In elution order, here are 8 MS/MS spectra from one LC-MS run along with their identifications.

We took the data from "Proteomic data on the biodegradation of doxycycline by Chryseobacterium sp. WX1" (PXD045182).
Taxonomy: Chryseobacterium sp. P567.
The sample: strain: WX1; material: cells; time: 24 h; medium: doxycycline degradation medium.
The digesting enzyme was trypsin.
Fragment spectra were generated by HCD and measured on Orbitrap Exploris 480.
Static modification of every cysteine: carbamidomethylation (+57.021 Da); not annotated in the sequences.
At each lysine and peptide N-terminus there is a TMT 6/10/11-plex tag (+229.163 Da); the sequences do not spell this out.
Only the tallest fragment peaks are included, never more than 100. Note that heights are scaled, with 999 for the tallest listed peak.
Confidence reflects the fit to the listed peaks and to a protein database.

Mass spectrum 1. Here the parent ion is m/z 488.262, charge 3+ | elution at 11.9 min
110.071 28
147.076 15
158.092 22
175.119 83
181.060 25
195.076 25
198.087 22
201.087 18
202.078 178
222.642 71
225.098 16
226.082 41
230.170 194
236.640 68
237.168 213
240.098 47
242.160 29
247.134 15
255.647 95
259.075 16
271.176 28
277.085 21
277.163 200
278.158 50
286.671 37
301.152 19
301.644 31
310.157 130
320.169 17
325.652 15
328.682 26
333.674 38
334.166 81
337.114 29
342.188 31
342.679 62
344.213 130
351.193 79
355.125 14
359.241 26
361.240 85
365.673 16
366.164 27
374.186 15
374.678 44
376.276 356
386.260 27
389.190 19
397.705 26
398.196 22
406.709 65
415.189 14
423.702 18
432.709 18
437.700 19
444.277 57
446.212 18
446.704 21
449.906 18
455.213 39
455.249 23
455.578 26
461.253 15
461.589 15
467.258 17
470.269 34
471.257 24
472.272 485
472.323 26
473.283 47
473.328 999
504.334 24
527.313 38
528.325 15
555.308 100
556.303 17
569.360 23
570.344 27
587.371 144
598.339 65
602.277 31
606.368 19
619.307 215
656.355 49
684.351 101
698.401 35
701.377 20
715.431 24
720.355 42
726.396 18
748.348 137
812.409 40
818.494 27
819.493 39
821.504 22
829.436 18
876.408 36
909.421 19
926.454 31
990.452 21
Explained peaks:
tag ion	230.170
y2++	237.168
internal M(ox)E-H2O	259.075
internal M(ox)E	277.085
b1+	344.213
y1+	376.276
a2+	444.277
b2-NH3+	455.249
b2+	472.272
y2+	473.328
b3-CH4SO+	555.308
y3-H2O+	569.360
y3-NH3+	570.344
y3+	587.371
b3-NH3+	602.277
b3+	619.307
b4-CH4SO+	684.351
y4-NH3+	698.401
y4+	715.431
a4+	720.355
b4+	748.348
b5-CH4SO+	812.409
b5+	876.408
b6-CH4SO+	926.454
b6+	990.452
Interpretation: NQM(ox)EQNPK (confidence 99%)
Molecular formula: C55[13C]8H105N15[15N]2O20S | Share of listed intensity explained: 55%

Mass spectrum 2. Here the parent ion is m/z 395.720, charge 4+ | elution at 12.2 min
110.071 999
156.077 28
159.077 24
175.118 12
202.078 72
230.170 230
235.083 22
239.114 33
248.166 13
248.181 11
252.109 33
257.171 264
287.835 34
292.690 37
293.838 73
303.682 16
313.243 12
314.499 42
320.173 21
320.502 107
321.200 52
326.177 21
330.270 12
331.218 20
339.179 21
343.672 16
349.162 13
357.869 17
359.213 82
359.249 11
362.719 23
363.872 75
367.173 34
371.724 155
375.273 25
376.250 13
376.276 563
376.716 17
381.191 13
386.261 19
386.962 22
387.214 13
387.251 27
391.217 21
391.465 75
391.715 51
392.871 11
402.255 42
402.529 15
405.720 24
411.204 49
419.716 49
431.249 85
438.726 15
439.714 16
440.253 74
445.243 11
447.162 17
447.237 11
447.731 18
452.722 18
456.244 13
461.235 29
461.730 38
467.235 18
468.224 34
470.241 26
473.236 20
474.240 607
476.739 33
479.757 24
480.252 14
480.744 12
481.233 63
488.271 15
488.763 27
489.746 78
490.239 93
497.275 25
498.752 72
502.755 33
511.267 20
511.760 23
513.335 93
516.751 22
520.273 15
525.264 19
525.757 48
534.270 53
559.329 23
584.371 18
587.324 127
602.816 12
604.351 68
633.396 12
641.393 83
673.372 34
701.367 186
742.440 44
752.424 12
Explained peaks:
Imm-H	110.071
internal TG	159.077
tag ion	230.170
internal HT	239.114
internal NH	252.109
y2++	257.171
y3++	292.690
y6+++	293.838
y4++	321.200
a1+	331.218
b1+	359.213
y1-NH3+	359.249
y5-H2O++	362.719
internal HTGA	367.173
y5++	371.724
y1+	376.276
prec-H2O++++	391.217
prec-NH3++++	391.465
prec-NH3++++ isotope	391.715
b5-NH3++	411.204
b5++	419.716
y6-H2O++	431.249
y6++	440.253
b6-H2O++	461.235
b6-NH3++	461.730
b6++	470.241
b2+	474.240
y7-H2O++	488.271
y7-NH3++	488.763
b7-H2O++	489.746
b7-NH3++	490.239
y7++	497.275
b7++	498.752
y2+	513.335
b8-H2O++	525.264
b8-NH3++	525.757
b8++	534.270
a3+	559.329
y3+	584.371
b3+	587.324
y9-NH3++	602.816
y4+	641.393
a4+	673.372
b4+	701.367
y5+	742.440
Interpretation: EDLNHTGAHK (confidence 99%)
Molecular formula: C62[13C]8H112N18[15N]2O21 | Share of listed intensity explained: 78%

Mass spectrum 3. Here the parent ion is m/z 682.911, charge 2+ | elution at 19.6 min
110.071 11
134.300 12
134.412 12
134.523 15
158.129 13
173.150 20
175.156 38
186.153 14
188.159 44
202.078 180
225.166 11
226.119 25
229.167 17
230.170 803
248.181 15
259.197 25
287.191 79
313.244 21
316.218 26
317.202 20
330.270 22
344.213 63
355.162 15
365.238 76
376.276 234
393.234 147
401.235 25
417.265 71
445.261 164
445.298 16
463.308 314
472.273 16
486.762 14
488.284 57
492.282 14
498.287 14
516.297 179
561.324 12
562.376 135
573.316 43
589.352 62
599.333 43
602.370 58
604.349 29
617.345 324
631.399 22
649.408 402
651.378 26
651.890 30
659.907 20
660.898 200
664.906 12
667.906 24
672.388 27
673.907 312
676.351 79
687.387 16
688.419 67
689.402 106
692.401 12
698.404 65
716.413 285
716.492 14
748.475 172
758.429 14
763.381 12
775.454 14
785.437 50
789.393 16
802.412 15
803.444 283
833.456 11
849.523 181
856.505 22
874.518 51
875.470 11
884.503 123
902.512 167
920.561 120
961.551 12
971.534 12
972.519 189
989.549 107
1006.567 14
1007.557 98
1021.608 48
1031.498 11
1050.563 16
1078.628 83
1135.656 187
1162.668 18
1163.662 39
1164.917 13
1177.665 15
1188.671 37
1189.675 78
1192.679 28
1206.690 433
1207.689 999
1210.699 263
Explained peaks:
tag ion	230.170
a1+	259.197
b1+	287.191
a2+	316.218
b2+	344.213
y1+	376.276
a3+	417.265
b3+	445.261
y2-H2O+	445.298
y2+	463.308
b4-H2O+	498.287
b4+	516.297
y3+	562.376
a5+	589.352
b5-H2O+	599.333
b5+	617.345
y4-H2O+	631.399
y4+	649.408
prec-H2O++	673.907
a6+	688.419
b6-H2O+	698.404
b6+	716.413
y5+	748.475
a7+	775.454
b7-H2O+	785.437
b7+	803.444
y6+	849.523
a8+	874.518
b8-H2O+	884.503
b8+	902.512
y7+	920.561
a9+	961.551
b9-H2O+	971.534
b9+	989.549
y8+	1021.608
y9+	1078.628
Interpretation: GGTATVSVSK (confidence 99%)
Molecular formula: C53[13C]8H107N13[15N]2O19 | Share of listed intensity explained: 56%
Looks chimeric with: YPADSPEK/2 at m/z 682.88, with b3+ 561.324, y3+ 602.370, b4+ 676.351, y4+ 689.402, b5+ 763.381, y6+ 875.470, y7+ 972.519

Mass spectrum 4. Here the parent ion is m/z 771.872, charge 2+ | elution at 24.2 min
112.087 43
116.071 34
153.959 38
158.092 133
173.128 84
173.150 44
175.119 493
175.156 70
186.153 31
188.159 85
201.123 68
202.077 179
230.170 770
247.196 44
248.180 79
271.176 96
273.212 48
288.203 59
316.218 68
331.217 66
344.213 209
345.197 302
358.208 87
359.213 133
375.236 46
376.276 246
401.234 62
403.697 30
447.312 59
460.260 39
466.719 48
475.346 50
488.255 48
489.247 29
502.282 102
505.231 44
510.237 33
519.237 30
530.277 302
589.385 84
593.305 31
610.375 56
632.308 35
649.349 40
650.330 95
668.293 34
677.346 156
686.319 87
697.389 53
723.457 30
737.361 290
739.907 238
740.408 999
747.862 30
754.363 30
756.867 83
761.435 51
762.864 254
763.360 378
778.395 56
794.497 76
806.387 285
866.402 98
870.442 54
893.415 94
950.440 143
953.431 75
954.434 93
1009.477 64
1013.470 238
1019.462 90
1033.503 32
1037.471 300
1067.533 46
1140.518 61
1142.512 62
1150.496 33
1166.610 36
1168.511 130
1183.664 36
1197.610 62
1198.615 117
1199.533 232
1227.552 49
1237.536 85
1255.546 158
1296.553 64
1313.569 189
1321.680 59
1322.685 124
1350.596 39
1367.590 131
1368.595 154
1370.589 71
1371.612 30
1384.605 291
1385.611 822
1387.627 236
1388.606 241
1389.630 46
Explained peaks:
Imm-R-NH3	112.087
y1-NH3+	158.092
y1+	175.119
tag ion	230.170
y2-NH3+	271.176
y2+	288.203
a1+	316.218
b1+	344.213
y3-NH3+	358.208
y3+	375.236
b2+	401.234
y4-NH3+	489.247
a3+	502.282
b3+	530.277
y5+	593.305
a4+	649.349
y6+	650.330
b4+	677.346
y7+	737.361
prec-H2O++	762.864
prec-NH3++	763.360
a5+	778.395
b5+	806.387
y8+	866.402
b6+	893.415
b7+	950.440
a8+	1009.477
y9+	1013.470
b8-H2O+	1019.462
b8+	1037.471
a9+	1140.518
y10+	1142.512
b9-H2O+	1150.496
b9+	1168.511
y11+	1199.533
a10+	1227.552
b10-H2O+	1237.536
b10+	1255.546
Interpretation: NGEFESGSMSLR (confidence 99%)
Molecular formula: C61[13C]4H104N17[15N]O23S | Share of listed intensity explained: 46%

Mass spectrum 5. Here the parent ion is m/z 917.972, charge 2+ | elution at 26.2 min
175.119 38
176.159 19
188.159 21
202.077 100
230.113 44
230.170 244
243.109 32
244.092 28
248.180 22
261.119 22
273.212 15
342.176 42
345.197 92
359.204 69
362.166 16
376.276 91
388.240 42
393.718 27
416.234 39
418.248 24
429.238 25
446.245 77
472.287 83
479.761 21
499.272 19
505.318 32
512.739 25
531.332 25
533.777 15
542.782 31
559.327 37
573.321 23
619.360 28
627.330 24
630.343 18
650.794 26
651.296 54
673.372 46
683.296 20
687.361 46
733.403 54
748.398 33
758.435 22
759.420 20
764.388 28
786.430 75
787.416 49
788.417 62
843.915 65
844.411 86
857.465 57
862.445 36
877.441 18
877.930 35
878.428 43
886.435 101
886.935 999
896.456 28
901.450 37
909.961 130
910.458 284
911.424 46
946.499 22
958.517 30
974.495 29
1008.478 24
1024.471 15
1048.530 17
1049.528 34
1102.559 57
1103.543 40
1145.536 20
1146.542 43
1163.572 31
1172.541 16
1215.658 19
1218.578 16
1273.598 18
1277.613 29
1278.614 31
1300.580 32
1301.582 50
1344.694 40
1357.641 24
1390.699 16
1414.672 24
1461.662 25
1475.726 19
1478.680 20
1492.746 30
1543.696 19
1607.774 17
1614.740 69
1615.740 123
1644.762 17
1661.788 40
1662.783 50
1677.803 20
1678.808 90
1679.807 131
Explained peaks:
tag ion	230.170
b1+	345.197
y1+	376.276
a2+	418.248
b2+	446.245
y2+	505.318
a3+	531.332
b3+	559.327
y3+	619.360
b4+	673.372
y4+	733.403
a5+	759.420
b5+	787.416
y5+	862.445
y6+	1048.530
y7-NH3+	1145.536
Interpretation: DTLNNWENNEK (confidence 90%)
Molecular formula: C73[13C]8H125N19[15N]2O27 | Share of listed intensity explained: 17%

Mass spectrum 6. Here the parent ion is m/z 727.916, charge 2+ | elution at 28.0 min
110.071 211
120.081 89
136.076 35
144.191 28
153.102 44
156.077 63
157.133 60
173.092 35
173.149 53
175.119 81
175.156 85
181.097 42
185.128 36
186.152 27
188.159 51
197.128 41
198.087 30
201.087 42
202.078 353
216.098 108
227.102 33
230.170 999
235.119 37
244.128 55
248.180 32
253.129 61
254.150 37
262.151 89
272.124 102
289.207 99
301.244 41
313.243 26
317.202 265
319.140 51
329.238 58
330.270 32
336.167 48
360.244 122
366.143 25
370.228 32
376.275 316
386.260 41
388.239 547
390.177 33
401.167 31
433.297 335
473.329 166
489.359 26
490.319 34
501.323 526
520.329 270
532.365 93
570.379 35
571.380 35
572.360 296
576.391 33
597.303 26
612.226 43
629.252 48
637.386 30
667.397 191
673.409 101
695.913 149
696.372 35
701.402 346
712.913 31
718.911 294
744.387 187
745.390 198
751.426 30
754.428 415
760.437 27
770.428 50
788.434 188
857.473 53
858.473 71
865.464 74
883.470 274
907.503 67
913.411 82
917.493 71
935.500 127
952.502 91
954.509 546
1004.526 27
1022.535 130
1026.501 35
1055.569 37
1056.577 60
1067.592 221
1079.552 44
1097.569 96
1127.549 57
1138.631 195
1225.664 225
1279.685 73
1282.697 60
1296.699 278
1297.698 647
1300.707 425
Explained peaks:
Imm-F	120.081
internal AI-CO	157.133
internal AE-CO	173.092
internal AI	185.128
internal AE	201.087
tag ion	230.170
a1+	289.207
b1+	317.202
a2+	360.244
b2-H2O+	370.228
y1+	376.275
b2+	388.239
y2+	433.297
a3+	473.329
b3+	501.323
y3+	520.329
b4+	572.360
y4+	667.397
a5+	673.409
b5+	701.402
prec-H2O++	718.911
y5+	754.428
a6+	760.437
b6-H2O+	770.428
b6+	788.434
y6-H2O+	865.464
y6+	883.470
a7+	907.503
b7-H2O+	917.493
b7+	935.500
y7+	954.509
b8-H2O+	1004.526
b8+	1022.535
y8+	1067.592
b9+	1079.552
y9+	1138.631
Interpretation: SAIAESFSGK (confidence 99%)
Molecular formula: C59[13C]8H109N13[15N]2O20 | Share of listed intensity explained: 59%

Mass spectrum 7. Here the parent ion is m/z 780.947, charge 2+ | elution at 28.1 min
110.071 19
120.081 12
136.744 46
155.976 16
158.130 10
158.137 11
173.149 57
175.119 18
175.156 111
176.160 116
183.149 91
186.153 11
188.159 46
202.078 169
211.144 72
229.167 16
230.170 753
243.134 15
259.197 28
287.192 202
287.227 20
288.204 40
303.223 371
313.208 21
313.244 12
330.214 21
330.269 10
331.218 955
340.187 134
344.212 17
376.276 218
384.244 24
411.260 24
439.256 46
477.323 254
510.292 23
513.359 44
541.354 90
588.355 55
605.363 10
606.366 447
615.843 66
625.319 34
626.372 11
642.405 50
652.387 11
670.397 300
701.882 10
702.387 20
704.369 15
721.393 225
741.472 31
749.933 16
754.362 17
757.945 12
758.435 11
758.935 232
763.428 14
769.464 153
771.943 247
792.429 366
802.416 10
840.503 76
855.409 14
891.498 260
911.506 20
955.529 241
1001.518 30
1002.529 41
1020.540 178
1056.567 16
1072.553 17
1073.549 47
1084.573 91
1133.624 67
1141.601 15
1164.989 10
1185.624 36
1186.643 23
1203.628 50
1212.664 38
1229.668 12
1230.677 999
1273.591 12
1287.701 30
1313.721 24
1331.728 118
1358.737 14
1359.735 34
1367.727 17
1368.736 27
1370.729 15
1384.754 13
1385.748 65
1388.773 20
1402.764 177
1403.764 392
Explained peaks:
internal PL-CO	183.149
internal PL	211.144
tag ion	230.170
internal LE	243.134
a1+	303.223
b1+	331.218
internal PLE	340.187
y1+	376.276
internal PLEV	439.256
y2+	477.323
internal PLEVA	510.292
a3+	513.359
b3+	541.354
y3-H2O+	588.355
y3+	606.366
y9++	615.843
internal PLEVAD	625.319
a4+	642.405
b4-H2O+	652.387
b4+	670.397
y4-NH3+	704.369
y4+	721.393
a5+	741.472
b5+	769.464
prec-H2O++	771.943
y5+	792.429
b6+	840.503
y6+	891.498
b7+	955.529
y7-H2O+	1002.529
y7+	1020.540
b8+	1084.573
y8+	1133.624
b9+	1185.624
y9-H2O+	1212.664
y9+	1230.677
Interpretation: TPLEVADETK (confidence 99%)
Molecular formula: C63[13C]8H119N13[15N]2O23 | Share of listed intensity explained: 73%

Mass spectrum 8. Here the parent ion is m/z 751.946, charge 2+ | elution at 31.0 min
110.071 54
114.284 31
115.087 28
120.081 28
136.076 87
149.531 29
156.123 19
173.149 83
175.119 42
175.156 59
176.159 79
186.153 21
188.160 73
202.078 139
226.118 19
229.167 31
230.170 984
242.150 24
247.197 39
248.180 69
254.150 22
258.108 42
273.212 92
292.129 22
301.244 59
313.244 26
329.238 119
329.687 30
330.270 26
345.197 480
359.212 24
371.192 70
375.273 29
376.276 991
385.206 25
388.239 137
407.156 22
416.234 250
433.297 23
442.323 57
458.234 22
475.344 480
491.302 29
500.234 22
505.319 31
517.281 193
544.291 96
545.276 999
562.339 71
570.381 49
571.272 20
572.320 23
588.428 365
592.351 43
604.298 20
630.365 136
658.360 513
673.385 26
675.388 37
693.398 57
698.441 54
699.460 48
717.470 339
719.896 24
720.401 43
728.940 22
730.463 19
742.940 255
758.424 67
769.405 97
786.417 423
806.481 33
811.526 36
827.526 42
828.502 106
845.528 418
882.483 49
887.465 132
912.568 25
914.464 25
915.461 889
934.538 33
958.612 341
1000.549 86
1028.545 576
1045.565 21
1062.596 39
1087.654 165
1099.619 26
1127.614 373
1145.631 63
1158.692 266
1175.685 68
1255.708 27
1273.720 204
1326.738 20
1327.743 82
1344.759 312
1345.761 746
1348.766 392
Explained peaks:
tag ion	230.170
internal IQ	242.150
internal QE	258.108
b1+	345.197
internal EIQ	371.192
y1+	376.276
a2+	388.239
b2+	416.234
y2+	475.344
internal EIQE	500.234
a3+	517.281
b3+	545.276
y3+	588.428
a4+	630.365
b4+	658.360
y4-H2O+	699.460
y4+	717.470
prec-H2O++	742.940
a5+	758.424
b5+	786.417
y5-H2O+	827.526
y5-NH3+	828.502
y5+	845.528
a6+	887.465
b6+	915.461
y6+	958.612
a7+	1000.549
b7+	1028.545
y7+	1087.654
a8+	1099.619
b8+	1127.614
y8+	1158.692
Interpretation: DAEIQEIVK (confidence 99%)
Molecular formula: C61[13C]8H117N13[15N]2O21 | Share of listed intensity explained: 70%